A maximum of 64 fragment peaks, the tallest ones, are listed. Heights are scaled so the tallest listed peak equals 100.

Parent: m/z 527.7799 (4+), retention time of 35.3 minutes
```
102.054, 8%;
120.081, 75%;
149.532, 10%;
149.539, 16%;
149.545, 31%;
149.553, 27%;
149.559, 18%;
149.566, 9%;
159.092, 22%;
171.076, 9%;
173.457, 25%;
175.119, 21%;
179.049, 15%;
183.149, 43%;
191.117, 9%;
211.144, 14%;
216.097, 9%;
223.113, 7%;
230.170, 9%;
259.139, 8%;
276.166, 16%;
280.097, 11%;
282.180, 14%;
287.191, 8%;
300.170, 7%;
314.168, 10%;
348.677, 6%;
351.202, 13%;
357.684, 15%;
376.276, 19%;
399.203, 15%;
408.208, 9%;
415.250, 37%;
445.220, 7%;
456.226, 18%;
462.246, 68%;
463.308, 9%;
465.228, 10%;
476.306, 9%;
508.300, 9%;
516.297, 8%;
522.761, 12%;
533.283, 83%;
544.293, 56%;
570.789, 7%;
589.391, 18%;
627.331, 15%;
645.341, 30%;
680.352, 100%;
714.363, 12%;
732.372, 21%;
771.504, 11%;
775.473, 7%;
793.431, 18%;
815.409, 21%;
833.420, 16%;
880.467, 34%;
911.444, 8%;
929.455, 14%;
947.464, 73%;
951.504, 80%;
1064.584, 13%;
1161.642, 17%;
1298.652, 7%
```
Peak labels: {"175.119": "y1", "276.166": "y2", "462.246": "y3", "533.283": "y4", "680.352": "y5", "793.431": "y6", "880.467": "y7", "951.504": "y8", "1064.584": "y9", "1161.642": "y10", "287.191": "b1", "415.250": "b2", "544.293": "b3", "645.341": "b4", "732.372": "b5", "833.420": "b6", "947.464": "b7", "259.139": "y2-NH3", "445.220": "y3-NH3", "223.113": "y3-NH3++", "627.331": "b4-H2O", "714.363": "b5-H2O", "815.409": "b6-H2O", "929.455": "b7-H2O", "1298.652": "b11-NH3", "516.297": "a3", "183.149": "internal PI-CO", "211.144": "internal PI", "216.097": "internal TN", "282.180": "internal PIA", "102.054": "E immonium", "120.081": "F immonium", "159.092": "W immonium", "230.170": "whole tag"}
Rank 1: (tmt)-GQETSTNPIASIFAWTR - 0.99
Elemental formula: C91[13C]4H147N24[15N]O29 | Precursor error: +0.2 ppm | Matched intensity: 71% | Bonds covered: 16 of 16 | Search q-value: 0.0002 | Source protein: Isocitrate dehydrogenase [NADP] cytoplasmic (IDH1, O75874) | Protein's organism: Homo sapiens

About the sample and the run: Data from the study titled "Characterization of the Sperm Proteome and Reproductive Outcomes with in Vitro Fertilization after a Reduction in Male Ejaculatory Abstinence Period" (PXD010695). The material is from Homo sapiens. Recorded for this sample: material: sperm from semen; clinical group: normal. Digest: trypsin. The measurements used Orbitrap Fusion as the mass spectrometer and HCD for fragmentation.